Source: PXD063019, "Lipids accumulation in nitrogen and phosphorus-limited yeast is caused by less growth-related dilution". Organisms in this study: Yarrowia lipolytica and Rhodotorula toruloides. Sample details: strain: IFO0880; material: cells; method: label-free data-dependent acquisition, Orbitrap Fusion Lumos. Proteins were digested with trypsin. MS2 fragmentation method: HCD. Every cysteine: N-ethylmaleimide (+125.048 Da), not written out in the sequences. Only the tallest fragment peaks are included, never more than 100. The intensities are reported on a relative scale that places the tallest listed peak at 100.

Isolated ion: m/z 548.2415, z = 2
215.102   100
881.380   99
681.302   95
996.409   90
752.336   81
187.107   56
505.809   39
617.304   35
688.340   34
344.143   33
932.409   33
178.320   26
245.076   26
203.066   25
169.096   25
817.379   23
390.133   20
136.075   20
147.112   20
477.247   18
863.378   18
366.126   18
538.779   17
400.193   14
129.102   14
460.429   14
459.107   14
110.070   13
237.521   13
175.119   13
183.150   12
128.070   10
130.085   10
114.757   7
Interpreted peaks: 129.102 is y1-H2O, 130.085 is y1-NH3, 147.112 is y1, 187.107 is a2, 215.102 is b2, 245.076 is DE internal, 344.143 is b3, 477.247 is y4, 617.304 is y6-CH4SO, 681.302 is y6, 688.340 is y7-CH4SO, 752.336 is y7, 817.379 is y8-CH4SO, 863.378 is y8-H2O, 881.380 is y8, 932.409 is y9-CH4SO, 996.409 is y9
ID: VDEAGM[Oxidation]GSWK (firm)
PTMs: oxidation on M6
Elemental formula: C46H70N12O17S
Bonds covered: 6 of 9
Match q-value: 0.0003
From protein: Polynucleotide 5'-hydroxyl-kinase GRC3 (CLP1, A0A0K3CKY7)
Stretches of unproven order: G5-M6, G7-W9